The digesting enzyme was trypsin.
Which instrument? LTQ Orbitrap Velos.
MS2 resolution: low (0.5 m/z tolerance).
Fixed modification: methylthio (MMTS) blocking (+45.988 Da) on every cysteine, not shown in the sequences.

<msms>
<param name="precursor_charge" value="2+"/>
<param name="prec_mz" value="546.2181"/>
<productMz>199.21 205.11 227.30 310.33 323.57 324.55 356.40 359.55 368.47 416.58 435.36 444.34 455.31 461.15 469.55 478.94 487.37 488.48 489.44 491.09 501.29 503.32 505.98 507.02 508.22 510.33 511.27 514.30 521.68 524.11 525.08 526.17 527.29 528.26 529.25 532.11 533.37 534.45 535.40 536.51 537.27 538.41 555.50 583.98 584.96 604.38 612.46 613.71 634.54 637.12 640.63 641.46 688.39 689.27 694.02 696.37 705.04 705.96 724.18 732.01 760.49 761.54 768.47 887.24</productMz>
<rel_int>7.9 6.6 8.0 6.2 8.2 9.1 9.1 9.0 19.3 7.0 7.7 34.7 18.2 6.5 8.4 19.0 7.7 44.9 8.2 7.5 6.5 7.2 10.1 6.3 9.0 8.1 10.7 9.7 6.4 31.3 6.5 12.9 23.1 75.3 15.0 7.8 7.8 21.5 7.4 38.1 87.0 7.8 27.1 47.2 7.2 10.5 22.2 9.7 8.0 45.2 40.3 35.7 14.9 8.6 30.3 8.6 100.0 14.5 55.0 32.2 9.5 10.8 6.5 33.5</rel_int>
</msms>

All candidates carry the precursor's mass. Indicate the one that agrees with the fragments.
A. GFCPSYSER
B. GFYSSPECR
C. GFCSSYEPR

It is B, GFYSSPECR. How many b and y ions does each candidate match? 5 for A, 9 for B and 4 for C.

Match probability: 0.95
Fragment matches: 205.11 (b2) | 444.34 (y7²⁺) | 524.11 (b5-H2O) | 525.08 (b5-H2O isotope) | 532.11 (y4-H2O) | 537.27 (prec-H2O²⁺) | 637.12 (y5) | 724.18 (y6) | 887.24 (y7)